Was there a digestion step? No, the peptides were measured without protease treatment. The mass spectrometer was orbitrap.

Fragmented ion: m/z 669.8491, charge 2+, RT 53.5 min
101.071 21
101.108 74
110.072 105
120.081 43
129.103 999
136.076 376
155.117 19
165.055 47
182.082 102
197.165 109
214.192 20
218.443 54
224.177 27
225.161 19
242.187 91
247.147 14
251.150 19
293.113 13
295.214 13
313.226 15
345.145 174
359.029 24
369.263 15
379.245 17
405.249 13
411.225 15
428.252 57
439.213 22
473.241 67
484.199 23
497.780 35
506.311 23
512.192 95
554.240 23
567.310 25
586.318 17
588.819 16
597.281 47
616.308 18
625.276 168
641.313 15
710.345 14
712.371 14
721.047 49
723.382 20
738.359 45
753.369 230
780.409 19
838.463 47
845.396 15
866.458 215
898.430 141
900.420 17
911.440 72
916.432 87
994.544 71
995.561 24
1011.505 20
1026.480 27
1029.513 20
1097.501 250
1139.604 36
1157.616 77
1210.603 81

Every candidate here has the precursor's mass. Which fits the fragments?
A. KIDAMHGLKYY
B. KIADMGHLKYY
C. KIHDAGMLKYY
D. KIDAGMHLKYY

KIADMGHLKYY, candidate B.

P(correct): 0.99
Annotated peaks: 136.076: imm. Y | 1097.501: y9 | 753.369: b7 | 866.458: b8 | 345.145: y2 | 110.072: imm. H | 182.082: y1 | 242.187: b2 | 1210.603: y10 | 1157.616: b10 | 101.108: a1 | 911.440: y7 | 994.544: b9 | 473.241: y3 | 428.252: b4 | 597.281: y10-NH3 2+ | 838.463: a8 | 1139.604: b10-H2O | 497.780: b9 2+ | 224.177: b2-H2O | 1026.480: y8 | 439.213: internal MGHL | 723.382: y5 | 214.192: a2 | 251.150: internal HL | 780.409: y6 | 225.161: b2-NH3 | 616.308: b6 | 586.318: y4 | 379.245: internal HLK | 411.225: b4-NH3 | 313.226: b3 | 405.249: internal LKY | 295.214: b3-H2O